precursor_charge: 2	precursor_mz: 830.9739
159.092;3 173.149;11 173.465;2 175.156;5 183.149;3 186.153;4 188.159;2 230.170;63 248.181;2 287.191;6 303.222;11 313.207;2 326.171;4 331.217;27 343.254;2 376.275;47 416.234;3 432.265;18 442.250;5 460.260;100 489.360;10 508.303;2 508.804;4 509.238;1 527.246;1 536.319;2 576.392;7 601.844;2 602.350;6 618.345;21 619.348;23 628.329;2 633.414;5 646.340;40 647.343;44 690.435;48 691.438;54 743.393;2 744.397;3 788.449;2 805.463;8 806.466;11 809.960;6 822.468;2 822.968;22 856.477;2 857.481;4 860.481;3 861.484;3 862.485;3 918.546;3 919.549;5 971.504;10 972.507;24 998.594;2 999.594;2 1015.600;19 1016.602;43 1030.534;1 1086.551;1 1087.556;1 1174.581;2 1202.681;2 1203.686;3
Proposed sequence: (tmt)-TEWPLDGGSIK(tmt), probability 0.90
Modifications: a TMT 6/10/11-plex tag on the N-terminus and a TMT 6/10/11-plex tag on K11 | Chemical formula: C70[13C]8H123N15[15N]2O22 | Monoisotopic mass: 1659.9238 Da | Mass error: +5.7 ppm | Protein: Copper acquisition factor BIM1-like domain-containing protein (CTHT_0074010, G0SI03) | Position in protein: 61-71 | Organism: Chaetomium thermophilum | Order not fixed by the main ion series: none
Ion assignments:
376.275: y1
489.360: y2
576.392: y3
633.414: y4
690.435: y5
805.463: y6
918.546: y7
1015.600: y8
508.303: y8++
331.217: b1
460.260: b2
646.340: b3
743.393: b4
856.477: b5
971.504: b6
442.250: b2-H2O
628.329: b3-H2O
303.222: a1
432.265: a2
618.345: a3
326.171: internal PLD
527.246: internal PLDGGS
159.092: imm W
230.170: whole tag

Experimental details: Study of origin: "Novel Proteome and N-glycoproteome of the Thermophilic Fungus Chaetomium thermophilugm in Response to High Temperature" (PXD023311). Material from Thermochaetoides thermophila was analysed. Recorded for this sample: strain: CGMCC 3.17990; material: mycelium; medium: CCM medium; time: 3 days growth; temperature: 30, 50 and 55 °C mixed in one TMT set; fraction: 2. The proteins underwent trypsin digestion. Acquired on Q Exactive Plus with HCD.